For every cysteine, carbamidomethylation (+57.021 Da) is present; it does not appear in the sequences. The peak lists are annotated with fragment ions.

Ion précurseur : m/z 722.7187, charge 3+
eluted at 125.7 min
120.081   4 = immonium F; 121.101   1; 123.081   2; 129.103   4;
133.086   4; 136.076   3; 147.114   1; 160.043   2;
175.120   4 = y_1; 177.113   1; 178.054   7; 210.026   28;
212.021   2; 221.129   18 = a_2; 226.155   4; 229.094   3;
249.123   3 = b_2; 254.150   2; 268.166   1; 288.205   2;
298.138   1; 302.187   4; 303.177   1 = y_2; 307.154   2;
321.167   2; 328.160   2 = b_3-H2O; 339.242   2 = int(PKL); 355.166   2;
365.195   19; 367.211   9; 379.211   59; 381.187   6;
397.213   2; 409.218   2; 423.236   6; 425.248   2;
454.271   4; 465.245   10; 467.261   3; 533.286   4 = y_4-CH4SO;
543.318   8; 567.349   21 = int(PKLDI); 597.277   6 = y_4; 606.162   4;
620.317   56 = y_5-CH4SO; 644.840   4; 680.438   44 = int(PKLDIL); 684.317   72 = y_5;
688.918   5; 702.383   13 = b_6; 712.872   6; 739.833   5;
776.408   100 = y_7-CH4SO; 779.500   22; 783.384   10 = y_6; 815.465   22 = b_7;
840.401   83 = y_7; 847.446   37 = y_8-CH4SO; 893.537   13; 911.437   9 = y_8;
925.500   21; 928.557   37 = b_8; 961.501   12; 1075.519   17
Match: TFPKLDILVNNAGVSFM[Oxidation]QR, confident, 99%
PTMs: oxidation on M17; Theoretical neutral mass: 2165.1303 Da; Share of listed intensity explained: 63%; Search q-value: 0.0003; Organism: Chlamydomonas reinhardtii

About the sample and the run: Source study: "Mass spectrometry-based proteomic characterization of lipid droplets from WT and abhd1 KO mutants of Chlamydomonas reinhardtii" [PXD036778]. Organism(s): Chlamydomonas reinhardtii. Lipid droplets were isolated from nitrogen-starved Chlamydomonas reinhardtii wild type and two abhd1 insertional knockout mutants. Label-free proteomics compares the LD protein composition between the mutants and wild type, with three replicates each. Recorded for this sample: material: isolated lipid droplets; treatment: nitrogen starvation; genotype: abhd1-1 knockout. enzyme=trypsin. The data come from Q Exactive HF.